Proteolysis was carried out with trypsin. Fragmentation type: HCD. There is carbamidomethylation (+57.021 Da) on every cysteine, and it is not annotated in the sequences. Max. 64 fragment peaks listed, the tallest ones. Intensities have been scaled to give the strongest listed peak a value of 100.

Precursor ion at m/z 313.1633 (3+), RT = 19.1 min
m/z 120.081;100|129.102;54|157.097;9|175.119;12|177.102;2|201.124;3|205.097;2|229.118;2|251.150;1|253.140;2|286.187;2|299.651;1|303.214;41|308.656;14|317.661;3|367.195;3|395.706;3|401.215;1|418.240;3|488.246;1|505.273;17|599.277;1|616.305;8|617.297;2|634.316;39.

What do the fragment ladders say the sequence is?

Precursor neutral mass is 936.468 Da (m/z 313.1633, charge state 3+).

From the C-terminus, the y series, with water plus one proton (19.018) as its origin:
y1 175.119: +156.101 = R
y2 303.214: +128.095 = K
y3 418.240: +115.026 = D
y4 505.273: +87.033 = S
y5 634.316: +129.043 = E
Last y ion to whole peptide (MH+): 303.16 = maybe F + R; order not shown

What the steps support is [303.16 Da]ESDKR; they leave the rest open.

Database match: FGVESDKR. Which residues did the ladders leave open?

The gap of 303.16 is FGV, calculated 303.158.
Total: 936.466 Da calculated, 936.468 Da from the precursor.

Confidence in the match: 0.99
Matched peaks: 175.119 -> y1 | 303.214 -> y2 | 418.240 -> y3 | 505.273 -> y4 | 253.140 -> y4^2 | 634.316 -> y5 | 317.661 -> y5^2 | 367.195 -> y6^2 | 395.706 -> y7^2 | 205.097 -> b2 | 286.187 -> y2-NH3 | 401.215 -> y3-NH3 | 488.246 -> y4-NH3 | 616.305 -> y5-H2O | 308.656 -> y5-H2O^2 | 177.102 -> a2 | 129.102 -> internal GV-CO | 157.097 -> internal GV | 201.124 -> internal VE-CO | 229.118 -> internal VE | 120.081 -> imm F